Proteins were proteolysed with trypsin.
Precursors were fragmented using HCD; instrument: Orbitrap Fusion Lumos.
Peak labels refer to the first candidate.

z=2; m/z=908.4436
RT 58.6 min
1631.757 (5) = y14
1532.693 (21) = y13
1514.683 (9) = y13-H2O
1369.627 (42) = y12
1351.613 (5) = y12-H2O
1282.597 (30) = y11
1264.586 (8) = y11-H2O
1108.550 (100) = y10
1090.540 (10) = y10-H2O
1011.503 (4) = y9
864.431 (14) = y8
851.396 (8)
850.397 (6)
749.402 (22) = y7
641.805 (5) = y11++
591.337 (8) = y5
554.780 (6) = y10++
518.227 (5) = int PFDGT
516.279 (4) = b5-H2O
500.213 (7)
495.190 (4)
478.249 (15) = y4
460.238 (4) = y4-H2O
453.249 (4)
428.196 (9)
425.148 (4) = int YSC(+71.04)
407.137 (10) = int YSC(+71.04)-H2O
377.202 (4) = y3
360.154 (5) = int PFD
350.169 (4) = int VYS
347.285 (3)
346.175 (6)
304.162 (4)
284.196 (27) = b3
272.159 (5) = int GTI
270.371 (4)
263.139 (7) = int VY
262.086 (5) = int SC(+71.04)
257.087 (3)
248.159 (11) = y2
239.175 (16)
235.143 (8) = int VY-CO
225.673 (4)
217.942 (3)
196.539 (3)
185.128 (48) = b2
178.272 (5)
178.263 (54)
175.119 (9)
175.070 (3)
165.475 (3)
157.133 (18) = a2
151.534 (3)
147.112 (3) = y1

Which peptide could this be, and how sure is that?
IAVYSC(+71.04)PFDGTITETK 0.90

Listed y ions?
y1, y2, y3, y4, y5, y7, y8, y9, y10, y11, y12, y13 and y14.

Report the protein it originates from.
T-complex protein 1 subunit theta (CCT8, A0A2I3MWM2, Papio anubis), residues 239 to 254.

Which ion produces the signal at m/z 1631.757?
m/z 1631.757 corresponds to y14, i.e. the last 14 residues (VYSCPFDGTITETK), charge 1+.

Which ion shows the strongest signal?
It is y10 at m/z 1108.550: the last 10 residues (PFDGTITETK), charge 1+.